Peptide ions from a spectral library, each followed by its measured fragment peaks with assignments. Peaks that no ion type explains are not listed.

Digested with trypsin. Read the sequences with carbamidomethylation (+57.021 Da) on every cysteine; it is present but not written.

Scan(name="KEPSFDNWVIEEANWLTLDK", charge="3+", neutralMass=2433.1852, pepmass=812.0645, mzs=[120.0826,240.1328,243.1299,262.1412,372.1719,375.2202,401.2216,447.1879,476.2695,552.2657,589.3589,608.8127,747.2949,775.4320,801.3361,818.3664,889.4665,960.5092,986.4394,987.4167,1004.4412,1086.4869,1089.5414,1103.5084,1200.5940,1216.5895,1218.5907,1331.6793,1430.7336], intensities=[15,16,21,21,16,22,11,23,52,13,40,10,18,28,18,63,50,73,12,22,86,19,57,100,20,29,87,91,12], ion=["imm. F","b2-H2O","int. IE","y2","int. IEE","y3","int. WLT","int. PSFD","y4","b9(2+)","y5","b10(2+)","int. PSFDNW","y6","b7-NH3","b7","y7","y8","b8-H2O","b8-NH3","b8","b9-NH3","y9","b9","y10-H2O","b10","y10","y11","y12"])
Confidence in the match: 99%

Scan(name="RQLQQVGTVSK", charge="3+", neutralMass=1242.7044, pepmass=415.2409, mzs=[112.0860,234.1502,263.6529,285.1659,327.6921,333.2090,370.2588,398.2494,399.2591,434.2519,473.2905,491.2791,526.3146,590.3469,626.3712,637.3437,654.3691,700.3955,701.3882,718.4122,753.4407,829.4672], intensities=[1,5,2,7,5,3,5,15,1,2,3,39,18,14,4,2,16,2,5,12,3,100], ion=["imm. R-NH3","y2","b4(2+)","b2","b5(2+)","y3","a3","b3","b3 isotope","y4","y5-H2O","y5","b4","y6","a5","b5-NH3","b5","y7-H2O","y7-NH3","y7","b6","y8-NH3"])
Confidence in the match: 99%

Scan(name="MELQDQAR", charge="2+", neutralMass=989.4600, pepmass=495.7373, mzs=[233.0943,234.1017,244.0915,246.1571,261.0901,357.1825,365.7020,374.2146,487.2406,489.2461,600.2793,617.3068,618.3004,730.3861,841.4244,859.4341,860.4268,990.4781], intensities=[12,3,4,4,30,13,4,13,6,32,7,27,2,57,15,23,4,100], ion=["a2","a2 isotope","int. QD","y2","b2","y3-NH3","y6(2+)","y3","precursor-NH3(2+)","y4","y5-NH3","y5","y5 isotope","y6","y7-H2O","y7","y7 isotope","precursor"])
Confidence in the match: 99%

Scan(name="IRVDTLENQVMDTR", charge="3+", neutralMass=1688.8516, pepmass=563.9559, mzs=[175.1211,276.1672,471.2674,484.2814,522.2314,567.3216,585.3416,621.3162,698.4287,827.4691,863.3926,1052.5460], intensities=[9,100,33,23,89,23,23,47,37,41,37,9], ion=["y1","y2","b8(2+)","b4","y4","b5-H2O","b5","y5","b6","b7","y7","b9-NH3"])
Confidence in the match: 99%